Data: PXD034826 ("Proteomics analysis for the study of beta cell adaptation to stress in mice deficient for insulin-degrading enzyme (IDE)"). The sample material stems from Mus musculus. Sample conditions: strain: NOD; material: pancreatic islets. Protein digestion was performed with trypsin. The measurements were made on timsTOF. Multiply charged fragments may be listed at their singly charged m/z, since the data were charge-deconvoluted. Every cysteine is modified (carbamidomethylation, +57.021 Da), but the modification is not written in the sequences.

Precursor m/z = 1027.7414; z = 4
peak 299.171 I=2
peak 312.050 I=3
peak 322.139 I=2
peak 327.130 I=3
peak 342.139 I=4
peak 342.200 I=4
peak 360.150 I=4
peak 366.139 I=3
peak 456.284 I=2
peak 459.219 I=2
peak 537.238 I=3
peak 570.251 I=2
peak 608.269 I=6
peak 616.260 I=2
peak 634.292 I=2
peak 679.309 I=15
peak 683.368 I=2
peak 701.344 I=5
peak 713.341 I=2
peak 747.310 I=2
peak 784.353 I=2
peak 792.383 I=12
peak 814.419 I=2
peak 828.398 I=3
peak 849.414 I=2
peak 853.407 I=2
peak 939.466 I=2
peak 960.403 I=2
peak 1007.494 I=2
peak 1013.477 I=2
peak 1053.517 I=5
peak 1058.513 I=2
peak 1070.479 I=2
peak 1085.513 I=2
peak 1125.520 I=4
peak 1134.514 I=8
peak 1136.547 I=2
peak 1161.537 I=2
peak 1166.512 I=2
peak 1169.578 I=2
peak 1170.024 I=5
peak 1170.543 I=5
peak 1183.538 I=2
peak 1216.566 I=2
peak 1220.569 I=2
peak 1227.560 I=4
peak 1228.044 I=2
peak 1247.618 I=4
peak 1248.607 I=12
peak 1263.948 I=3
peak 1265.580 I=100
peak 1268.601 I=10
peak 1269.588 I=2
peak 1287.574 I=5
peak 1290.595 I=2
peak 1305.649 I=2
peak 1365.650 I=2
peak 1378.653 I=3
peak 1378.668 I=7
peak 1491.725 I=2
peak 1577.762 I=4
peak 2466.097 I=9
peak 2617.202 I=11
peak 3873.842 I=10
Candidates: {"AYSGSQIDILIDQGKDDEFLSNGQLLPDNFIAACTEK plus a sodium ion in place of a proton (+21.982 Da), site not determined": "low, 40%", "something unlisted": "low, 60%"}
Neutral mass: 4106.936 Da
Peak labels: 299.171 internal-GQL, 322.139 b3, 327.130 internal-PDN, 342.200 internal-IDI, 360.150 internal-SGSQ, 537.238 y4, 608.269 y5, 679.309 y6, 792.383 y7, 939.466 y8, 1053.517 y9, 1058.513 y28 3+, 1125.520 y20-NH3 2+, 1216.566 b22 2+, 1265.580 y11, 1365.650 b25 2+, 1378.668 y12, 1491.725 y13, 2617.202 b24, 3873.842 y35